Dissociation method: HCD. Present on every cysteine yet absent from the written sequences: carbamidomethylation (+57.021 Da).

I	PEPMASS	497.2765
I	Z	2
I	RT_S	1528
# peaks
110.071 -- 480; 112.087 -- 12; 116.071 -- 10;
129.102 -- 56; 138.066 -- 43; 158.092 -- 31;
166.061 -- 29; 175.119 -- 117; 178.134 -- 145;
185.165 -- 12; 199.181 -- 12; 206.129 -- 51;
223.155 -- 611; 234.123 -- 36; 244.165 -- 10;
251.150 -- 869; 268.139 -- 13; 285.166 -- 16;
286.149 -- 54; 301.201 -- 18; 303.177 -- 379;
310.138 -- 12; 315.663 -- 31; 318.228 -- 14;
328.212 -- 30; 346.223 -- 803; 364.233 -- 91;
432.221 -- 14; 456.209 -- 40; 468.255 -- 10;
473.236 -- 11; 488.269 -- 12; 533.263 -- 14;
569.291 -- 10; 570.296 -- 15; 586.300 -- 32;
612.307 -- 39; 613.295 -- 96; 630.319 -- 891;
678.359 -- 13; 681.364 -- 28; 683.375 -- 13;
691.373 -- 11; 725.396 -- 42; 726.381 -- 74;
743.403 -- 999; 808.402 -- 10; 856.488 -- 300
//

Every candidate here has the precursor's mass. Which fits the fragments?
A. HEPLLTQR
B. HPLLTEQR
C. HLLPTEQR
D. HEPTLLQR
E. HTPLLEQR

The answer is C.

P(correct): 99%
Fragment ions: imm(H) 110.07; imm(R-NH3) 112.09; y1-NH3 158.09; y1 175.12; a2 223.16; b2 251.15; y2-H2O 285.17; y2-NH3 286.15; y2 303.18; y5 2+ 315.66; b3-H2O 346.22; b3 364.23; y3 432.22; int. PTEQ 456.21; precursor-H2O 2+ 488.27; y4 533.26; y5-H2O 612.31; y5-NH3 613.30; y5 630.32; b6 691.37; y6-H2O 725.40; y6-NH3 726.38; y6 743.40; y7 856.49